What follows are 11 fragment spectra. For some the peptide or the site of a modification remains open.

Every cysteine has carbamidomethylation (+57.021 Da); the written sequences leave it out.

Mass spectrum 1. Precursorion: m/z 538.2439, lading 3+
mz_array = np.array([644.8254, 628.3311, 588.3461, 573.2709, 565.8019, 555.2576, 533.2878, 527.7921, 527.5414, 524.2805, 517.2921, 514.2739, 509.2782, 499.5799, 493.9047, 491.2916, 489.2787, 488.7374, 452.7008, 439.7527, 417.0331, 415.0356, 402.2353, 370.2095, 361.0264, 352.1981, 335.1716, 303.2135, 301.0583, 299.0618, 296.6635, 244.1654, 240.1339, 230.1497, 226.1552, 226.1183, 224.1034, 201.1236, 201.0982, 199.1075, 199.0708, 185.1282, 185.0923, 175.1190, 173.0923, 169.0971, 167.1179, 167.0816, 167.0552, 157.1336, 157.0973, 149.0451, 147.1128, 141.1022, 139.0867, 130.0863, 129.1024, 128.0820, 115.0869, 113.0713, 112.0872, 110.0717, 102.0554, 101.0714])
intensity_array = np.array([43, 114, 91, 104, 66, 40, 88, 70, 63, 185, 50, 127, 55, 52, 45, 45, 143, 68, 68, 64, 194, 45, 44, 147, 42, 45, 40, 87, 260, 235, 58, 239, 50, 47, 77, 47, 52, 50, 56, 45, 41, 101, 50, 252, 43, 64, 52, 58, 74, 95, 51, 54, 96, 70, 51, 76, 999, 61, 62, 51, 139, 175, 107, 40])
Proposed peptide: unknown

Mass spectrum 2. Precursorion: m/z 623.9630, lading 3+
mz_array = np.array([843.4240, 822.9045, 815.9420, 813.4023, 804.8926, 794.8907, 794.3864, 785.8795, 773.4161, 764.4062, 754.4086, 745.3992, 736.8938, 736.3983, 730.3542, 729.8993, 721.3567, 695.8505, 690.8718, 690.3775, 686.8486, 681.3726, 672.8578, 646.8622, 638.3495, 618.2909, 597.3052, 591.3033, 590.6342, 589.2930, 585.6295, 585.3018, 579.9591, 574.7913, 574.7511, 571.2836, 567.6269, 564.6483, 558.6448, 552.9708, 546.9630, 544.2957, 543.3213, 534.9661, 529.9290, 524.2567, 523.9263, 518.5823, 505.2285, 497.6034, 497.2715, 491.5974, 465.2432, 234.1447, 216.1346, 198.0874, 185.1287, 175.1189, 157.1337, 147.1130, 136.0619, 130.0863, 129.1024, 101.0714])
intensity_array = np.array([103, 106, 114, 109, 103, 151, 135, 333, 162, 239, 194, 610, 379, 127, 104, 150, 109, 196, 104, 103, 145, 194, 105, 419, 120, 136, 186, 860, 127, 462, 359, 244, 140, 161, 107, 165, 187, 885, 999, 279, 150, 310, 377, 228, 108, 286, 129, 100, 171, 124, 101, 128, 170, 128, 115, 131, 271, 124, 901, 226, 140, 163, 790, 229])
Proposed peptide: ALQS[Phospho]PKRPRS[Phospho]PGSNSK (confidence 0.85); else other (confidence 0.15)
Modifications: phosphorylation on S4 and phosphorylation on S10
Bonds covered: 6 of 15
Source protein: General transcription factor II-I (GTF2I, P78347)
Ions assigned: 147.1130 = y1, 234.1447 = y2, 589.2930 = y6, 505.2285 = y9++, 695.8505 = y12++, 185.1287 = b2, 129.1024 = y1-H2O, 130.0863 = y1-NH3, 216.1346 = y2-H2O, 571.2836 = y6-H2O, 646.8622 = y12-H3PO4++, 686.8486 = y12-H2O++, 794.3864 = y14-H3PO4++, 843.4240 = b7-H2O, 813.4023 = b15-H3PO4++, 157.1337 = a2, 591.3033 = precursor-H3PO4+++, 618.2909 = precursor-NH3+++, 101.0714 = Q immonium, 794.8907 = y14-H3PO4++ isotope

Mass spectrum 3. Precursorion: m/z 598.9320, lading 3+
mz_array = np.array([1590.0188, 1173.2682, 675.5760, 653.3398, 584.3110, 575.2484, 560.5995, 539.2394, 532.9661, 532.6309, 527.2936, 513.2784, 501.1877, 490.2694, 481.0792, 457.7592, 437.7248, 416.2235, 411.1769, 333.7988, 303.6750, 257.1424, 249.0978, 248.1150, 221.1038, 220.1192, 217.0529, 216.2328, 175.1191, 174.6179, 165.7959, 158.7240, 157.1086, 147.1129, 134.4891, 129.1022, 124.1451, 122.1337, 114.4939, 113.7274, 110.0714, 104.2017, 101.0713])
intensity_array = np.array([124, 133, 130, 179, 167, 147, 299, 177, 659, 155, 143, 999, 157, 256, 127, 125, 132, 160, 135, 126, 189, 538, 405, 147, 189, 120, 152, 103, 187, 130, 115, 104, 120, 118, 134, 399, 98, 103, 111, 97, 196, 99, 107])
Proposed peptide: no peptide assigned

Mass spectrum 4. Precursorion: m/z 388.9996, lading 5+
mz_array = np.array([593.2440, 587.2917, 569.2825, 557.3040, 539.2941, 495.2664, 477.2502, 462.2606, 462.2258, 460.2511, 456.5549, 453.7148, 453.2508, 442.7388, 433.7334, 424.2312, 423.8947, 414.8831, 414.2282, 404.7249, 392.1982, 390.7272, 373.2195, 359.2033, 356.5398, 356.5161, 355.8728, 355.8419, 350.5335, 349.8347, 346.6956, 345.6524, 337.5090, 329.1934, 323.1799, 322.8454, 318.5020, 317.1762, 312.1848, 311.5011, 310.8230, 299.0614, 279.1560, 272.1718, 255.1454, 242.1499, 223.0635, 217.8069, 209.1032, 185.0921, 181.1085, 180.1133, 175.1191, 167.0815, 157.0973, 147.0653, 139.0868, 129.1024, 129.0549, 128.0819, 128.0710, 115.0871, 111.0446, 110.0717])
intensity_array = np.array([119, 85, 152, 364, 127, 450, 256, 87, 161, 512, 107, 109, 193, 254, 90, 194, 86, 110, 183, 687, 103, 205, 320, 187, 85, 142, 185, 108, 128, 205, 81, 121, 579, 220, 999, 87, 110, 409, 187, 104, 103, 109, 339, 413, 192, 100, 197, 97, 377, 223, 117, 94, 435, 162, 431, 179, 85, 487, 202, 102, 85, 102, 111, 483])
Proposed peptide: HATGKKS[Phospho]PAKSPNPSTPR (confidence 0.75); else HATGKKSPAKS[Phospho]PNPSTPR (confidence 0.15); else HAT[Phospho]GKKSPAKSPNPSTPR (confidence 0.05)
Source protein: Ribosomal L1 domain-containing protein 1 (RSL1D1, O76021)
Ions assigned for the leading candidate: 175.1191 = y1, 272.1718 = y2, 373.2195 = y3, 460.2511 = y4, 557.3040 = y5, 279.1560 = y5++, 209.1032 = b2, 495.2664 = b5, 312.1848 = b6++, 587.2917 = b11++, 462.2258 = b13+++, 255.1454 = y2-NH3, 539.2941 = y5-H2O, 346.6956 = b7-H3PO4++, 181.1085 = a2, 110.0717 = H immonium

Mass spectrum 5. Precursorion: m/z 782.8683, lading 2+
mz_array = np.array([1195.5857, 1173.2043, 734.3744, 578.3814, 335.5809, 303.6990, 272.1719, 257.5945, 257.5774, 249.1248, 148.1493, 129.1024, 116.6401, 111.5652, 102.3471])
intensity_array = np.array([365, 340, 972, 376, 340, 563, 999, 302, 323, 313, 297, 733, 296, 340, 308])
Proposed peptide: unknown

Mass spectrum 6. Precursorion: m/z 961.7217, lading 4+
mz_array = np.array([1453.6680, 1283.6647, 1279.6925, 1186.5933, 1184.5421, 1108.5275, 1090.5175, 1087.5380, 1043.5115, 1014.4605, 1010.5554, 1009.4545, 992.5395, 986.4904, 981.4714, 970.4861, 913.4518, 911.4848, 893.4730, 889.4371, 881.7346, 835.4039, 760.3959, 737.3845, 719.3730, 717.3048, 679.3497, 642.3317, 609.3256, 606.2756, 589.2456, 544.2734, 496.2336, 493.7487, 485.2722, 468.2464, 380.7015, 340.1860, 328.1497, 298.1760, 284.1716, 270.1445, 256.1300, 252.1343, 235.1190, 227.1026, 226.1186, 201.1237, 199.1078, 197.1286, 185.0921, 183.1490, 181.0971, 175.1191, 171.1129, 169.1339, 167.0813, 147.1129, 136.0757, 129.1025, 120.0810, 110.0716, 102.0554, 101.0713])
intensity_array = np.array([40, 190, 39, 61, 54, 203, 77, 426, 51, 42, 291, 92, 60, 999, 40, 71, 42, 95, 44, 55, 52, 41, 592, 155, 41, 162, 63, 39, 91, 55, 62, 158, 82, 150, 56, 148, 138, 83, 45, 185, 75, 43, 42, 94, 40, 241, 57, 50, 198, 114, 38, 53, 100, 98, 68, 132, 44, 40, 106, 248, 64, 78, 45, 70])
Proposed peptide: unknown

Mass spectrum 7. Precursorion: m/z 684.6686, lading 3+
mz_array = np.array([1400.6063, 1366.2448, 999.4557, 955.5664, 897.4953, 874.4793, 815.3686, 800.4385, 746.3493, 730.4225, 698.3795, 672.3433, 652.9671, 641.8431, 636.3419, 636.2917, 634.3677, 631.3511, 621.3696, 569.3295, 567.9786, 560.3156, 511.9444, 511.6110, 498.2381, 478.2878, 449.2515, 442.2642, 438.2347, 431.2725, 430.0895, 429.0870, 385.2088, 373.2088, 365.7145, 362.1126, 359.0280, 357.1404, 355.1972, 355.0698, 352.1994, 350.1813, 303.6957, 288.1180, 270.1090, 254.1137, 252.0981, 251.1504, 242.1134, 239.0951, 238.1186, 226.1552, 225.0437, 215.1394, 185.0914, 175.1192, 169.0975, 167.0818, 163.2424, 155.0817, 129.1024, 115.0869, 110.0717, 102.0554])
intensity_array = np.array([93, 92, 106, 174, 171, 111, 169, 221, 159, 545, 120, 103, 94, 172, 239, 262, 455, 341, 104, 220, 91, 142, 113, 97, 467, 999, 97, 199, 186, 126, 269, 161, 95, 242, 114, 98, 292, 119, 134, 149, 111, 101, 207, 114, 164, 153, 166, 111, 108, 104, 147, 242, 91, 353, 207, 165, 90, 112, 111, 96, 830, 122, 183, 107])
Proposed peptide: SPS[Phospho]PAHLPDDPKVAEKQR (confidence 0.75); else S[Phospho]PSPAHLPDDPKVAEKQR (confidence 0.25)
Source protein: La-related protein 4B (LARP4B, Q92615)
Ions assigned for the leading candidate: 175.1192 = y1, 431.2725 = y3, 560.3156 = y4, 631.3511 = y5, 730.4225 = y6, 365.7145 = y6++, 955.5664 = y8, 478.2878 = y8++, 641.8431 = y11++, 698.3795 = y12++, 185.0914 = b2, 167.0818 = b2-H2O, 254.1137 = b3-H3PO4, 672.3433 = b7-H3PO4, 999.4557 = b10-H3PO4, 362.1126 = internal-PS[Phospho]P, 102.0554 = E immonium, 110.0717 = H immonium

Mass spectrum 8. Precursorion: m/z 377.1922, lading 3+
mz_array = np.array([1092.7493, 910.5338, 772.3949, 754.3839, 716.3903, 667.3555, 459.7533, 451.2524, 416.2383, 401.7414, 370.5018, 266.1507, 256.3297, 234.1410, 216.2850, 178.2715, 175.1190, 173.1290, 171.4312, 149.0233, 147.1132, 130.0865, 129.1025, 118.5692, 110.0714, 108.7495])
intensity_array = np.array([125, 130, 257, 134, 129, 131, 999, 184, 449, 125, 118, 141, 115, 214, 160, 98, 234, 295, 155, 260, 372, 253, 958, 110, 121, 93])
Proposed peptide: unidentified

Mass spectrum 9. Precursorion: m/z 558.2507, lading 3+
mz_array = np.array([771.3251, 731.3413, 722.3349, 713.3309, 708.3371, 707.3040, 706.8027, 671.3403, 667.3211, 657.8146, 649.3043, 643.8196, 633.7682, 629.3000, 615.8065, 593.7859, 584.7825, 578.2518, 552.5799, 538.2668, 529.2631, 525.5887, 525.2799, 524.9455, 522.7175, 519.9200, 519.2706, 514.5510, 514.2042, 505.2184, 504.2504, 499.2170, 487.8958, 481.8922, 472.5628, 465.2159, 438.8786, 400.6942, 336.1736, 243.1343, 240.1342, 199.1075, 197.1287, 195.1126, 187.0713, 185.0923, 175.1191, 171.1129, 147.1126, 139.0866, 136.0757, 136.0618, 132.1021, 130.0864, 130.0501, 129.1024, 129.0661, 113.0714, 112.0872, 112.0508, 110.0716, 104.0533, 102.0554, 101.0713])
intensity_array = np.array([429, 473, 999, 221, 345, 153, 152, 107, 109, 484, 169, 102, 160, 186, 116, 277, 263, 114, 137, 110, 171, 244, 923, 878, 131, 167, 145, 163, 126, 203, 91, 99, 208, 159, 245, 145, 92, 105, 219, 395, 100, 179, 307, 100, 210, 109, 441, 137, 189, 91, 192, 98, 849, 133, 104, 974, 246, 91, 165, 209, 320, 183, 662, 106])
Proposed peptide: MASRRS[Phospho]EEKEAGEI (confidence 0.60); else MAS[Phospho]RRSEEKEAGEI (confidence 0.40)
Source protein: Putative RNA-binding protein Luc7-like 1 (LUC7L, Q9NQ29)
Ions assigned for the leading candidate: 132.1021 = y1, 514.2042 = b8++, 578.2518 = b9++, 706.8027 = b12++, 771.3251 = b13++, 243.1343 = y2-H2O, 671.3403 = b6-H3PO4, 336.1736 = b6-H3PO4++, 400.6942 = b7-H3PO4++, 465.2159 = b8-H3PO4++, 529.2631 = b9-H3PO4++, 593.7859 = b10-H3PO4++, 633.7682 = b10-H2O++, 657.8146 = b12-H3PO4++, 722.3349 = b13-H3PO4++, 525.5887 = precursor-H3PO4+++, 552.5799 = precursor-NH3+++, 102.0554 = E immonium, 104.0533 = M immonium, 112.0872 = R-NH3 immonium, 707.3040 = b12++ isotope

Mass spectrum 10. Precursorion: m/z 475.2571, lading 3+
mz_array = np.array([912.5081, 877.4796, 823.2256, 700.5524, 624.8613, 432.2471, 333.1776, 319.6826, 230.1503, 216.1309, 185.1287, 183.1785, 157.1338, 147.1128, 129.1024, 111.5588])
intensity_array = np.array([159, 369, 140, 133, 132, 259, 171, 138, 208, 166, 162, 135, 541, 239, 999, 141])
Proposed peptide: unidentified

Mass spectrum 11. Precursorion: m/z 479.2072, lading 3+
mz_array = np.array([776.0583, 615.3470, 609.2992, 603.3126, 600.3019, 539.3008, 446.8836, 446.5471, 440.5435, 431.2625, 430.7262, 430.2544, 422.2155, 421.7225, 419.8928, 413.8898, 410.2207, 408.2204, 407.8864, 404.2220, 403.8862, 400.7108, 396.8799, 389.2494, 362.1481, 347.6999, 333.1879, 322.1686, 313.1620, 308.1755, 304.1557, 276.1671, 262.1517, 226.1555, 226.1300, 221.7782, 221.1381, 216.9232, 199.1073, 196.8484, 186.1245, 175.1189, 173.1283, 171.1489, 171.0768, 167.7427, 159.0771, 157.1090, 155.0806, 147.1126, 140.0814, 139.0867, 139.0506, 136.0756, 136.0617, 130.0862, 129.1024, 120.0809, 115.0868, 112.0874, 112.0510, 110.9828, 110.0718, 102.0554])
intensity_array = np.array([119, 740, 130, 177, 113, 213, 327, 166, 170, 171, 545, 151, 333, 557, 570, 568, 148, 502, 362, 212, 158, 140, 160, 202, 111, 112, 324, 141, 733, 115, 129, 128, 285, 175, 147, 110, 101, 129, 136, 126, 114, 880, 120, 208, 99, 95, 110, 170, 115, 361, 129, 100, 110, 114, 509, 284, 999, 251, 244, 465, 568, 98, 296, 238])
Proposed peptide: RSS[Phospho]RSS[Phospho]PELTR (confidence 0.35); else RS[Phospho]SRSS[Phospho]PELTR (confidence 0.35); else RSSRS[Phospho]S[Phospho]PELTR (confidence 0.10); else RSS[Phospho]RS[Phospho]SPELTR (confidence 0.05); else other (confidence 0.15)
Source protein: Serine/arginine repetitive matrix protein 2 (SRRM2, Q9UQ35)
Ions assigned for the leading candidate: 175.1189 = y1, 276.1671 = y2, 389.2494 = y3, 615.3470 = y5, 308.1755 = y5++, 157.1090 = y1-H2O, 186.1245 = y3-H2O++, 226.1300 = b2-H2O, 313.1620 = b3-H3PO4, 362.1481 = b6-H3PO4++, 446.5471 = precursor-H3PO4+++, 102.0554 = E immonium, 112.0874 = R-NH3 immonium

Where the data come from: organism=Homo sapiens. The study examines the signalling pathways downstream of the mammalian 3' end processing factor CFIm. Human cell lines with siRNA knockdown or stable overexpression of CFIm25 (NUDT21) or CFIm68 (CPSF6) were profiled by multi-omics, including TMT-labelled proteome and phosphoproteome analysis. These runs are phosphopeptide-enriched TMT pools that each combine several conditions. Urea lysis, reduction and alkylation, Lys-C/trypsin digestion, C18 desalting, TMT 6-plex labelling, IMAC phosphopeptide enrichment; nano-LC C18 90 min gradient, Q Exactive HF, top-10 data-dependent acquisition. Spectrometer: Q Exactive HF.